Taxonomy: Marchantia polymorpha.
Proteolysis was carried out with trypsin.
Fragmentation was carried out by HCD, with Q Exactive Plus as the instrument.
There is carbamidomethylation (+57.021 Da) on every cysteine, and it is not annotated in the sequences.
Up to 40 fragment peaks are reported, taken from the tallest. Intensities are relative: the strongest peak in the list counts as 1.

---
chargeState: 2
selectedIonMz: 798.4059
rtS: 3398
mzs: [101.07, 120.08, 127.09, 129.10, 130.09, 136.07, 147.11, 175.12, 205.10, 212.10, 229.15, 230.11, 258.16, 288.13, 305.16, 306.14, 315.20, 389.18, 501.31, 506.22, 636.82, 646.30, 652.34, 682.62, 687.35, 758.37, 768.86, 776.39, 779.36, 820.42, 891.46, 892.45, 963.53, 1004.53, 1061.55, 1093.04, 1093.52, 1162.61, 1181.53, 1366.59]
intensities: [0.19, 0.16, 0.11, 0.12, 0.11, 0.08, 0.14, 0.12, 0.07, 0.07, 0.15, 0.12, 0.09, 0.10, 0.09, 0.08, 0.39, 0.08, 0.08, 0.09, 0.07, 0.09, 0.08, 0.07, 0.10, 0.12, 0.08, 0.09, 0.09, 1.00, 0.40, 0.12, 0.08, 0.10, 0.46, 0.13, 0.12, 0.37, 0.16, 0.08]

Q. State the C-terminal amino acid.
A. Lysine, K.

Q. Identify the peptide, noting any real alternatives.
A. FGTQTGLAPGSTYPAK
Match probability: 0.99
Runners-up: none in contention

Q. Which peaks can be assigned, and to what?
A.
imm Q: 101.07
imm F: 120.08
y1-H2O: 129.10
y1-NH3: 130.09
imm Y: 136.07
y1: 147.11
b2: 205.10
internal TQ-H2O: 212.10
internal TQ: 230.11
b3-H2O: 288.13
b3: 306.14
y3: 315.20
internal PGSTY: 506.22
b8-H2O: 758.37
b8: 776.39
y8: 820.42
y9: 891.46
y10: 1004.53
y11: 1061.55
y12: 1162.61

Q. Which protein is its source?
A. Legume lectin domain-containing protein (AXG93_4751s1310, A0A176VE99), residues 234 to 249; it is shared, with other genes numbering 1.